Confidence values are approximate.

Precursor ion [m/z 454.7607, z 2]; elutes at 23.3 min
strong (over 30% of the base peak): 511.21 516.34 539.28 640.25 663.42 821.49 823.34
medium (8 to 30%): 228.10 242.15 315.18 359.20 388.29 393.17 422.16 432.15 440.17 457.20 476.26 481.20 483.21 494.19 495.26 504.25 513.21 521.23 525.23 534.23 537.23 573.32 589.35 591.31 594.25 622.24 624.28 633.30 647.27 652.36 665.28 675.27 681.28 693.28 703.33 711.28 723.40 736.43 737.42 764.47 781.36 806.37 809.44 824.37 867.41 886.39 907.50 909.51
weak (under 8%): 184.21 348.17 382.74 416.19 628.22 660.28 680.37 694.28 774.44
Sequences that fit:
1. SGTFQLKK | firm
Mods: none; Monoisotopic mass: 907.5127 Da; Explained intensity: 15%; Backbone bonds with an ion: 5 of 7; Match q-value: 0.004; Taxon: Homo sapiens; Neutral mass: 907.507 Da; Peptide ends: one end was not made by the enzyme; Stretches of unproven order: L6-K8
Fragment annotation: 388.29 = y3, 516.34 = y4, 663.42 = y5, 764.47 = y6, 821.49 = y7, 393.17 = b4, 521.23 = b5

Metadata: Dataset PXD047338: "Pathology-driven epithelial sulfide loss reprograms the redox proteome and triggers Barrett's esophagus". The origin of the sample is Homo sapiens. Protein digestion was performed with trypsin. The instrument in this experiment was timsTOF Pro 2.